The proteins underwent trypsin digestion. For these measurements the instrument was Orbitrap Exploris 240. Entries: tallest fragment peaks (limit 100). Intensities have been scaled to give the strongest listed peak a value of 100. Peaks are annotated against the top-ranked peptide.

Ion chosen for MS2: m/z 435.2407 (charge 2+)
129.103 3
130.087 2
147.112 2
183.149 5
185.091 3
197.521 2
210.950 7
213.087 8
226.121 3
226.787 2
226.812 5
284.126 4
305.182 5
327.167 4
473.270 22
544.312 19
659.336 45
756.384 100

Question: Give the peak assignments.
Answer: 129.103 = y1-H2O, 130.087 = y1-NH3, 147.112 = y1, 183.149 = a2, 185.091 = internal PD-CO, 213.087 = internal PD, 284.126 = internal PDA, 305.182 = y3, 327.167 = internal PAGT, 473.270 = y5, 544.312 = y6, 659.336 = y7, 756.384 = y8

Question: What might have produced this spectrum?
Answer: LPDAPAGTK
ID confidence: secure, 99%
Runners-up: none

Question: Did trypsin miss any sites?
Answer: None.

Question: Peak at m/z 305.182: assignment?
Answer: m/z 305.182 is y3: the last 3 residues (GTK), charge 1+.

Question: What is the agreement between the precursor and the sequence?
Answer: The calculated m/z comes out at 435.2400, for an error of +1.6 ppm.